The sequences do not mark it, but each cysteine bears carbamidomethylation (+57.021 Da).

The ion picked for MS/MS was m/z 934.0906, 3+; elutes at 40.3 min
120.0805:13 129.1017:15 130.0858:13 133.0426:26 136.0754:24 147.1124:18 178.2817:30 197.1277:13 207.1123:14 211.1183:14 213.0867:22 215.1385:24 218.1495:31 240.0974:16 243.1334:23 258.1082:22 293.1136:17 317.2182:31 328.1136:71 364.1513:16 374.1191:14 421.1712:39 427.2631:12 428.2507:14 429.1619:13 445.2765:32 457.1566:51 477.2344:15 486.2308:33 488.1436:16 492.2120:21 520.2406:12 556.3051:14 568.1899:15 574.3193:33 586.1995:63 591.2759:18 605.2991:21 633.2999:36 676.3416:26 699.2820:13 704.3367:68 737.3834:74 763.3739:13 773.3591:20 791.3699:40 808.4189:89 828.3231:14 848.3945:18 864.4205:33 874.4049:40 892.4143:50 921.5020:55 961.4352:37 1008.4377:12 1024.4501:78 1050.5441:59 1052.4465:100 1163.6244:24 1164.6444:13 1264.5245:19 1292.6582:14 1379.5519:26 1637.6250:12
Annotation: 120.0805 is imm F; 129.1017 is y1-18; 130.0858 is y1-17; 133.0426 is imm C(cam); 136.0754 is imm Y; 147.1124 is y1; 211.1183 is b2-17; 213.0867 is int PD; 215.1385 is int EI-28; 218.1495 is y2; 240.0974 is int EQ-18; 243.1334 is int EI; 258.1082 is int EQ; 293.1136 is int YE; 317.2182 is y3; 328.1136 is int PDD; 364.1513 is int AYE; 374.1191 is int DEE; 421.1712 is int YEQ; 427.2631 is y4-18; 428.2507 is y4-17; 445.2765 is y4; 457.1566 is int PDDE; 477.2344 is int ELAY; 486.2308 is b4; 488.1436 is int CPDD; 492.2120 is int AYEQ; 520.2406 is int YEQV; 556.3051 is y5-18; 574.3193 is y5; 586.1995 is int PDDEE; 605.2991 is a5; 633.2999 is b5; 676.3416 is a6; 699.2820 is int PDDEEI; 704.3367 is b6; 737.3834 is y6; 763.3739 is a7; 773.3591 is b7-18; 791.3699 is b7; 808.4189 is y7; 864.4205 is a8; 874.4049 is b8-18; 892.4143 is b8; 921.5020 is y8; 1024.4501 is a9; 1050.5441 is y9; 1052.4465 is b9; 1163.6244 is y10; 1264.5245 is b11; 1379.5519 is b12; 1637.6250 is b14
Interpretation: AREEFASTCPDDEEIELAYEQVAK
Estimated probability: 0.99
Molecular formula: C119H182N30O46S; Monoisotopic mass: 2799.2545 Da; Mass error: -1.6 ppm; Cleavages seen: 18 of 23; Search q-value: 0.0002; Protein match: Chloride intracellular channel protein 1 (CLIC1, O00299); Species: Homo sapiens; Measured neutral mass: 2799.250 Da; Residues whose order the peaks leave open: A1-E4, P10-D11

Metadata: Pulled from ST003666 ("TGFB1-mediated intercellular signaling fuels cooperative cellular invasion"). Sample from Homo sapiens. Sample details: material: conditioned medium; strain: leader subpopulation. Enzyme: trypsin. Instrument: Thermo Orbitrap Fusion Lumos Tribrid; fragmentation: HCD.